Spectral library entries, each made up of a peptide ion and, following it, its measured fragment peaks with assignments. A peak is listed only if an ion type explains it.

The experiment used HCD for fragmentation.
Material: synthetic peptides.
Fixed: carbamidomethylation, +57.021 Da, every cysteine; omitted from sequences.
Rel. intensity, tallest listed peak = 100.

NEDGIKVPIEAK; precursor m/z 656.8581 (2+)
129.10 30 y1-H2O
130.09 7 y1-NH3
147.11 30 y1
200.14 10 y2-H2O
216.10 22 a2
218.15 100 y2
226.08 9 b2-H2O
244.09 46 b2
329.18 14 y3-H2O
340.19 8 internal-PIE
347.19 17 y3
359.12 23 b3
416.14 38 b4
477.80 32 y9++
501.23 28 a5
529.22 28 b5
535.32 64 y10++
539.32 6 y5-H2O
557.33 100 y5
590.83 8 y11-H2O++
599.84 23 y11++
638.39 10 y6-H2O
647.85 33 p-H2O++
648.35 96 p-NH3++
738.37 8 b7-H2O
739.37 9 b7-NH3
756.39 64 b7
784.49 72 y7
897.57 8 y8
954.60 30 y9
966.53 13 b9
1069.62 35 y10
1095.57 50 b10
1166.60 17 b11
Estimated probability: 99%

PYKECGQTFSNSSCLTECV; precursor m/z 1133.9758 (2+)
278.12 97 y2
391.13 19 internal-TEC
407.16 26 y3
490.19 16 y4-H2O
508.20 34 y4
518.26 16 b4
621.29 20 y5
781.30 18 y6
863.36 58 b7
880.37 16 b15++
921.89 26 b16-H2O++
964.41 26 b8
986.41 30 b17-H2O++
995.41 36 b17++
1066.43 21 b18-H2O++
1075.43 26 b18++
1111.49 55 b9
1124.98 65 p-H2O++
1125.47 100 p-NH3++
1312.55 16 b11
1399.59 16 b12
1759.71 29 b15
Estimated probability: 99%

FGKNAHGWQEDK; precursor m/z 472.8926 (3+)
110.07 8 imm. H
120.08 100 imm. F
129.10 31 y1-H2O
130.09 10 y1-NH3
147.11 10 y1
159.09 5 imm. W
177.10 4 a2
186.12 7 internal-GK
205.10 3 b2
244.11 4 internal-GW
258.11 2 internal-QE
262.14 13 y2
323.15 3 internal-NAH
391.18 4 y3
450.20 5 y7++
501.23 4 y4-H2O
502.21 7 y4-NH3
519.24 4 y4
542.74 2 y9++
635.30 4 y11++
705.32 3 y5
762.34 13 y6
899.40 6 y7
970.44 2 y8
Estimated probability: 99%